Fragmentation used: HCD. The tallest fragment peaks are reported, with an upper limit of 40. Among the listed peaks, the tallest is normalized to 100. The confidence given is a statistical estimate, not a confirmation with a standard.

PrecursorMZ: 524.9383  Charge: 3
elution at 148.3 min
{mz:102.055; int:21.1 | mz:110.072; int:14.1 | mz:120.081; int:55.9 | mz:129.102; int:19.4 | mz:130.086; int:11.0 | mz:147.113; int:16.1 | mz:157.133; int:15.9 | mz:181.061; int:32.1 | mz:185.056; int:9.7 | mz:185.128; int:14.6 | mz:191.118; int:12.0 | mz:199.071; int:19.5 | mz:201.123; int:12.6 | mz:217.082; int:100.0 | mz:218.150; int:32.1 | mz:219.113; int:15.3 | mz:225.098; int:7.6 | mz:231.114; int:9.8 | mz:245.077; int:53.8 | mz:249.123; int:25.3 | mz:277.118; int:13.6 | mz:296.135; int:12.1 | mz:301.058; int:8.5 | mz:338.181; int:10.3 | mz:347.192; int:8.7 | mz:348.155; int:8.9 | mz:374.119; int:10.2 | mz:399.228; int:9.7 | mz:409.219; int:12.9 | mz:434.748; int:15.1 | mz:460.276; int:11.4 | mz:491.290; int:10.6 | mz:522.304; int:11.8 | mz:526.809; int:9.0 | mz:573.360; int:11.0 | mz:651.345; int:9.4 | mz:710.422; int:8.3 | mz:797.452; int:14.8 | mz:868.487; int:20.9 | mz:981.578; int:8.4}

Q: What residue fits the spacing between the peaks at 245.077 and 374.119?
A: The interval measures 129.042 and matches glutamate (E), residue mass 129.043.

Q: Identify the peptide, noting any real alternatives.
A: DEEFALASHLIEAK (0.99)

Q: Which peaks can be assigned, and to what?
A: a2+ (217.082); Imm-F (120.081); b2+ (245.077); y2+ (218.150); int. EF-CO (249.123); Imm-E (102.055); y8+ (868.487); y1-H2O+ (129.102); y1+ (147.113); int. AL-CO (157.133); int. FA (219.113); y8++ (434.748); y7+ (797.452); int. AL (185.128); Imm-H (110.072); int. EF (277.118); int. LASH (409.219); y2-NH3+ (201.123); int. ASH (296.135); int. FA-CO (191.118); y4+ (460.276); y1-NH3+ (130.086); y5+ (573.360); y9++ (491.290); int. SHL (338.181); b3+ (374.119); y7++ (399.228); y10++ (526.809); int. EFA (348.155); y3+ (347.192); y9+ (981.578); y6+ (710.422); int. SH (225.098)